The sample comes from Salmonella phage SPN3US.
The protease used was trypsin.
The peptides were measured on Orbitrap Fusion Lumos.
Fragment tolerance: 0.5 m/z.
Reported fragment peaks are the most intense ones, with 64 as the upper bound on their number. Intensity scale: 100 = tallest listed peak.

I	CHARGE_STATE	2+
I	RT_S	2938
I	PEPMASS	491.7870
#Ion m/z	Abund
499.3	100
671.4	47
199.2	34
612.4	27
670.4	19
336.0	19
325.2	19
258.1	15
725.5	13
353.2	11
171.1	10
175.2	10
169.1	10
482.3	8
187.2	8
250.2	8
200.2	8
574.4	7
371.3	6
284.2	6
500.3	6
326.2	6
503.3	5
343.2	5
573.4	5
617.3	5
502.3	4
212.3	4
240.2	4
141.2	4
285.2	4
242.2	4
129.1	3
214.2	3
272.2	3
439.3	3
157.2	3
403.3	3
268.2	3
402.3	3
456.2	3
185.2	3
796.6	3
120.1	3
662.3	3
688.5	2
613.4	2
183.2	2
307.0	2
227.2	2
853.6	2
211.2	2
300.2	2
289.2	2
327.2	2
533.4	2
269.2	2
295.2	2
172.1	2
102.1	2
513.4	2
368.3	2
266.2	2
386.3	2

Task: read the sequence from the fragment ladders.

Charge 2+ and m/z 491.7870 put the neutral mass of the precursor at 981.559 Da.

y-ion series, C-terminus onward, starting at 19.018 (water plus a proton):
y1 175.2: +156.2 = R
y2 289.2: +114.0 = N
y3 402.3: +113.1 = L/I
y4 499.3: +97.0 = P
y5 612.4: +113.1 = L/I
y6 725.5: +113.1 = L/I
y7 796.6: +71.1 = A
From the last y ion up to MH+: 186.0 = a mass that would fit W, or A + D, or E + G, or S + V

Series: b; read from: N-terminus; start: a proton (1.007):
b? 187.2: +186.2 = a mass that would fit W, or A + D, or E + G, or S + V
b? 258.1: +70.9 = A
b? 371.3: +113.2 = L/I

These steps get as far as [186.2]ALLPLNR, leaving the gaps open. L = Leu or Ile.

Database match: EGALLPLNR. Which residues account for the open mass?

186.2 = EG (calculated 186.064)
Whole peptide: calculated 981.561 Da, measured 981.559.

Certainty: secure
Matched peaks: y(4) (499.3) | y(5) (612.4) | b(3) (258.1) | y(6) (725.5) | b(4)-H2O (353.2) | y(1) (175.2) | b(2)-H2O (169.1) | y(4)-NH3 (482.3) | b(2) (187.2) | y(4)^2 (250.2) | b(4) (371.3) | y(4) 13C (500.3) | a(4) (343.2) | b(3)-H2O (240.2) | y(2)-NH3 (272.2) | y(1)-H2O (157.2) | y(3) (402.3) | y(7) (796.6) | y(5) 13C (613.4) | y(2) (289.2) | a(1) (102.1)